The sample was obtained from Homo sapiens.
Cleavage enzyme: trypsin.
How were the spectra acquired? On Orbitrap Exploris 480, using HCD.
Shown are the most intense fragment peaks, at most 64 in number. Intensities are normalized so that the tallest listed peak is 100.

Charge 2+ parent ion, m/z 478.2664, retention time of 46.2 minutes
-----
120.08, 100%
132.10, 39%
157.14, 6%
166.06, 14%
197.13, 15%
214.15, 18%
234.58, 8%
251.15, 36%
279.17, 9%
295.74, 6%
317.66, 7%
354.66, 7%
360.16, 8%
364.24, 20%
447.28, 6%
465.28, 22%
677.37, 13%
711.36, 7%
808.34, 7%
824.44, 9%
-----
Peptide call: IHLTPDFI
Chance of being right: 99%
Next best: -
Modifications: none | Chemical formula: C46H70N10O12 | Calculated mass: 954.5175 Da | Error: +0.8 ppm | Protein match: Calcium-activated chloride channel regulator 1 (CLCA1, A8K7I4) | Position in protein: 132-139 | Species: Homo sapiens | Termini: one end was not made by the enzyme | Stretches of unproven order: I1-H2, P5-D6
Peak identities: 120.08 immonium F, 132.10 y1, 251.15 b2, 279.17 y2, 360.16 int PDF, 364.24 b3, 447.28 b4-18, 465.28 b4, 677.37 b6, 824.44 b7